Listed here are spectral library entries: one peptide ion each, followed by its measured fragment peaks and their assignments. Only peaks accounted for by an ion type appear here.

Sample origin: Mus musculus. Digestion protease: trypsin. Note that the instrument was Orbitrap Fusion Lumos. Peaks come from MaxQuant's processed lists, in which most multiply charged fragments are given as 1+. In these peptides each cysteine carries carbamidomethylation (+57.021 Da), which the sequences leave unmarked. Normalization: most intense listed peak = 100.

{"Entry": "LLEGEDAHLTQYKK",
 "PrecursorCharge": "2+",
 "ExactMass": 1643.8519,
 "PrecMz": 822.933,
 "mass": [129.102, 147.113, 199.180, 227.175, 275.207, 438.271, 667.376, 780.459, 865.403, 917.519, 978.487, 988.554, 1079.535, 1103.584, 1207.589, 1232.622, 1289.646, 1370.656, 1400.678, 1418.689, 1498.751, 1531.774, 1644.858],
 "rel_int": [2, 1, 5, 3, 1, 1, 3, 2, 2, 4, 3, 4, 2, 4, 2, 1, 12, 4, 5, 20, 2, 7, 100],
 "ion": ["y1-H2O", "y1", "a2", "b2", "y2", "y3", "y5", "y6", "b8", "y7", "b9", "y8", "b10", "y9", "b11", "y10", "y11", "b12", "y12-H2O", "y12", "b13", "y13", "parent"]}
Confidence: 0.99

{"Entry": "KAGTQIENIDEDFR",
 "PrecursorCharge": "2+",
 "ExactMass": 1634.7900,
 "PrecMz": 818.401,
 "mass": [322.187, 566.256, 599.350, 681.283, 1037.453, 1070.544, 1150.536, 1314.614, 1436.655, 1507.694, 1635.792],
 "rel_int": [8, 2, 1, 1, 3, 2, 4, 8, 3, 3, 100],
 "ion": ["y2", "y4", "b6", "y5", "y8", "b10", "y9", "b12", "y12", "y13", "parent"]}
Confidence: 0.99

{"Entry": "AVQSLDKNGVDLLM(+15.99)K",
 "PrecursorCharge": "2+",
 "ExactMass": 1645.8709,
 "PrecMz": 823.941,
 "mass": [129.102, 143.118, 147.113, 171.113, 294.147, 299.171, 386.203, 407.232, 456.319, 481.277, 520.316, 674.858, 729.886, 791.431, 814.944, 905.483, 1033.576, 1127.566, 1148.596, 1240.651, 1261.688, 1348.709, 1353.742, 1476.777, 1646.882],
 "rel_int": [3, 1, 3, 1, 5, 3, 1, 3, 1, 1, 3, 1, 1, 1, 3, 2, 3, 8, 7, 3, 1, 4, 2, 4, 100],
 "ion": ["y1-H2O", "a2", "y1", "b2", "y2", "b3", "b4", "y3", "y4-CH4SO", "b5-H2O", "y4", "y12++", "y13-H2O++", "y7", "parent-H2O++", "y8", "y9", "b11", "y10", "b12", "y11", "y12", "b13", "y13", "parent"]}
Confidence: 0.99

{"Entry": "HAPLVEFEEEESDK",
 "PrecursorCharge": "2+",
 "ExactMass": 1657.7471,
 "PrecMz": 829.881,
 "mass": [110.071, 147.113, 181.108, 209.103, 211.144, 349.170, 439.254, 478.214, 518.309, 736.298, 865.336, 1012.407, 1141.450, 1240.518, 1310.588, 1353.604, 1432.645, 1450.655, 1512.642, 1521.692, 1658.746],
 "rel_int": [4, 1, 11, 41, 1, 1, 1, 1, 1, 2, 1, 4, 8, 7, 1, 2, 3, 100, 2, 10, 62],
 "ion": ["imm. H", "y1", "a2", "b2", "internal-PL", "y3", "internal-PLVE", "y4", "b5", "y6", "y7", "y8", "y9", "y10", "b11", "y11", "y12-H2O", "y12", "b13", "y13", "parent"]}
Confidence: 0.99